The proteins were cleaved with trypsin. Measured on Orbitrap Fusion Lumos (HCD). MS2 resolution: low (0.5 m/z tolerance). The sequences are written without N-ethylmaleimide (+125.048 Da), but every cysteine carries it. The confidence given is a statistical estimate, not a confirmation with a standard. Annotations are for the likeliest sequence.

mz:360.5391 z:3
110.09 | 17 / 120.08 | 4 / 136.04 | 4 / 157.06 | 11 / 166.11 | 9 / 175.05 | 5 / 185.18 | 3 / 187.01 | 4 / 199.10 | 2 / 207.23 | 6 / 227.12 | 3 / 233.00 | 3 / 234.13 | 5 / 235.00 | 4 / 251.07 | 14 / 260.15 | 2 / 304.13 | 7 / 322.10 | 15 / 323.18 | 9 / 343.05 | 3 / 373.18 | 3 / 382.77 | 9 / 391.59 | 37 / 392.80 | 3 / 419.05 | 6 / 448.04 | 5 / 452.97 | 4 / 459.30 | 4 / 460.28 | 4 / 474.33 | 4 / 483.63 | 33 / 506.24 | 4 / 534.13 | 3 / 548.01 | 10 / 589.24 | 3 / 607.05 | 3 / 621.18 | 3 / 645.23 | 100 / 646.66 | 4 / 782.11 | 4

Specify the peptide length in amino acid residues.
Residue count: 9.

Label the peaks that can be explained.
* 175.05 = y1
* 419.05 = y3
* 548.01 = y4
* 645.23 = y5
* 782.11 = y6
* 391.59 = y6^2
* 448.04 = y7^2
* 483.63 = y8^2
* 382.77 = y6-H2O^2
* 322.10 = b6-H2O^2
* 157.06 = a2 or y1-H2O
* 110.09 = immonium H

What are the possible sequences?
{"LAIHPEIMR": "very high"}